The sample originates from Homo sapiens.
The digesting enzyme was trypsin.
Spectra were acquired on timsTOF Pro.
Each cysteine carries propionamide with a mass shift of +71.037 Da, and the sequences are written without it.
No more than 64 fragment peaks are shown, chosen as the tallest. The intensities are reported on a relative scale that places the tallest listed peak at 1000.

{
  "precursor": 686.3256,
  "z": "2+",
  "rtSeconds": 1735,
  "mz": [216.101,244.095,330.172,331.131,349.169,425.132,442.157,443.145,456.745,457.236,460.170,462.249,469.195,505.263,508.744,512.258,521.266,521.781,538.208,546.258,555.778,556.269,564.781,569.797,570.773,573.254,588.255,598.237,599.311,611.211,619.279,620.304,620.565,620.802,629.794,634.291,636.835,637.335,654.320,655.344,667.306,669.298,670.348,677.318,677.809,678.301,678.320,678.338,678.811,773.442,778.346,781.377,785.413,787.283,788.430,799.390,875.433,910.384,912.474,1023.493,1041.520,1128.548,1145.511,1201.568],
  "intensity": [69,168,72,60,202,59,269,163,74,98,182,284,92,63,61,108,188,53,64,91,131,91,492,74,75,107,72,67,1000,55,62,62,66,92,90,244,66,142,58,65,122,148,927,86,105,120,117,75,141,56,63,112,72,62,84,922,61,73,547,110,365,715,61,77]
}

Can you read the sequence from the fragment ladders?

The precursor ion (m/z 686.3256, charge 2+) has a neutral mass of 1370.637 Da.

y series from the C-terminal end, starting value H2O + H+ (19.018):
y2 349.169: +330.151 = possibly C(+71.04) + R
y3 462.249: +113.080 = L/I
y4 599.311: +137.062 = H
y5 670.348: +71.037 = A
y6 799.390: +129.042 = E
y7 912.474: +113.084 = L/I
y8 1041.520: +129.046 = E
y9 1128.548: +87.028 = S
Delta (MH+ - last y): 243.10 = possibly D + Q, or E + N, or G + W

The b series goes from the N-terminus, and its starting value is a proton (1.007):
b2 244.095: +243.088 = possibly D + Q, or E + N, or G + W
b3 331.131: +87.036 = S
b4 460.170: +129.039 = E
b5 573.254: +113.084 = L/I
b 910.384: +337.130 = an unassigned stretch
From the final b ion to the whole peptide (MH+ minus water): 443.25 = an unassigned stretch

The steps fix <243.088>SELEAHL<330.151>, where a mass stands for residues that they leave open. Any L could be I.

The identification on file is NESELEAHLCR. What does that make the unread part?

NE weighs 243.086, for the gap of 243.088.
C[+71.0371]R weighs 330.147, for the gap of 330.151.
The peptide's calculated mass is 1370.625 Da.

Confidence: secure
Interpreted peaks:
  216.101 a(2)
  244.095 b(2)
  331.131 b(3)
  349.169 y(2)
  442.157 b(4)-H2O
  443.145 b(4)-NH3
  456.745 y(7)++
  460.170 b(4)
  462.249 y(3)
  512.258 y(8)-H2O++
  521.266 y(8)++
  555.778 y(9)-H2O++
  556.269 y(9)-NH3++
  564.781 y(9)++
  573.254 b(5)
  599.311 y(4)
  620.304 y(10)-H2O++
  620.802 y(10)-H2O++ M+1
  670.348 y(5)
  677.318 p-H2O++
  677.809 p-NH3++
  781.377 y(6)-H2O
  799.390 y(6)
  910.384 b(8)
  912.474 y(7)
  1023.493 b(9)
  1041.520 y(8)
  1128.548 y(9)